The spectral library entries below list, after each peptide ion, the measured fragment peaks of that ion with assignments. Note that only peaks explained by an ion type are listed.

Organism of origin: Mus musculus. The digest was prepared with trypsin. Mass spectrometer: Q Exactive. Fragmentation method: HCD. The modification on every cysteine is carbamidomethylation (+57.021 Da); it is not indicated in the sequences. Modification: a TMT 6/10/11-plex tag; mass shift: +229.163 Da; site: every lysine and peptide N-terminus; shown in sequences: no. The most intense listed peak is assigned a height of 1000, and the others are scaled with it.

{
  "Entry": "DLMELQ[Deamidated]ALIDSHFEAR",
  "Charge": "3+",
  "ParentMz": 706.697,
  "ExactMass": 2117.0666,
  "peaks": [[102.056, 204, "imm. E"], [104.053, 39, "imm. M"], [110.072, 238, "imm. H"], [120.081, 52, "imm. F"], [158.092, 61, "y1-NH3"], [175.119, 203, "y1"], [197.103, 31, "internal SH-CO"], [201.087, 42, "internal Q[Deamidated]A"], [215.139, 32, "internal EL-CO"], [225.098, 120, "internal SH"], [225.123, 32, "internal EL-H2O"], [229.118, 27, "internal ID"], [229.130, 56, "y2-NH3"], [230.170, 84, "whole tag"], [243.134, 136, "internal EL"], [246.156, 421, "y2"], [277.118, 27, "internal FE"], [285.135, 49, "internal HF"], [322.115, 36, "internal DSH-H2O"], [330.167, 77, "y5^2+"], [340.125, 58, "internal DSH"], [345.197, 206, "b1"], [372.166, 42, "internal SHF"], [373.683, 28, "y6^2+"], [375.198, 59, "y3"], [430.286, 58, "a2"], [458.282, 335, "b2"], [487.194, 26, "internal DSHF"], [522.268, 210, "y4"], [561.327, 29, "a3"], [589.322, 337, "b3"], [659.325, 104, "y5"], [690.370, 93, "a4"], [718.364, 1000, "b4"], [729.327, 26, "y6-NH3"], [746.358, 365, "y6"], [803.453, 31, "a5"], [831.449, 330, "b5"], [843.375, 31, "y7-H2O"], [861.385, 284, "y7"], [932.493, 32, "a6"], [960.492, 279, "b6"], [974.469, 154, "y8"], [1031.529, 218, "b7"], [1087.550, 50, "y9"], [1144.611, 29, "b8"], [1158.589, 29, "y10"]]
}
Probability correct: 0.99